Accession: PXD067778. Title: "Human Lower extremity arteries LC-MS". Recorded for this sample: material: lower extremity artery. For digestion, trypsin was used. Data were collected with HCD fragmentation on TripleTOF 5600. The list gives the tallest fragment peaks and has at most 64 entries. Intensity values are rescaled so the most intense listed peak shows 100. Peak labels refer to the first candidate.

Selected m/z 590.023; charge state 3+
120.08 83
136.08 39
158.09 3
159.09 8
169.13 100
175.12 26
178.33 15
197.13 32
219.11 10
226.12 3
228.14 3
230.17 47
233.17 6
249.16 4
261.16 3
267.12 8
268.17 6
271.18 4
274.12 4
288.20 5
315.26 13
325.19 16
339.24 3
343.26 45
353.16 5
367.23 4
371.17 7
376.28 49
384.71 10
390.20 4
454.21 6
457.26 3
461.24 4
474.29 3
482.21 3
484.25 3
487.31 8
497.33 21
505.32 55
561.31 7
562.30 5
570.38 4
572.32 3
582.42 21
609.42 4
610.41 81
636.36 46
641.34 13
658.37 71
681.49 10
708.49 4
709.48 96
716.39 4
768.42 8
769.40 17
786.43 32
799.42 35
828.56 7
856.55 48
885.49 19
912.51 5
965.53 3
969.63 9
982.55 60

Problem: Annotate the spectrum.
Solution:
| m/z | ion |
|---|---|
| 709.48 | b5 |
| 120.08 | Imm-F |
| 610.41 | b4 |
| 505.32 | y2 |
| 376.28 | y1 |
| 856.55 | b6 |
| 230.17 | intact tag |
| 636.36 | y3 |
| 343.26 | b1 |
| 136.08 | Imm-Y |
| 799.42 | y4 |
| 497.33 | b3 |
| 582.42 | a4 |
| 315.26 | a1 |
| 681.49 | a5 |
| 969.63 | b7 |
| 487.31 | y2-H2O |
| 828.56 | a6 |
| 268.17 | int. PGL |
| 233.17 | int. FL-CO |
| 912.51 | y5 |
| 367.23 | int. PGLV |
| 261.16 | int. FL |

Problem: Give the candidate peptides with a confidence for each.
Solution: (tmt)-LPGLVFLYMEK(tmt) [99%]

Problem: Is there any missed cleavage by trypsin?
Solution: None.

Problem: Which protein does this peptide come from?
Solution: Prolargin (PRELP, P51888), residues 149 to 159.

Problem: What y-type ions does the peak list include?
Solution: y1, y2, y3, y4 and y5.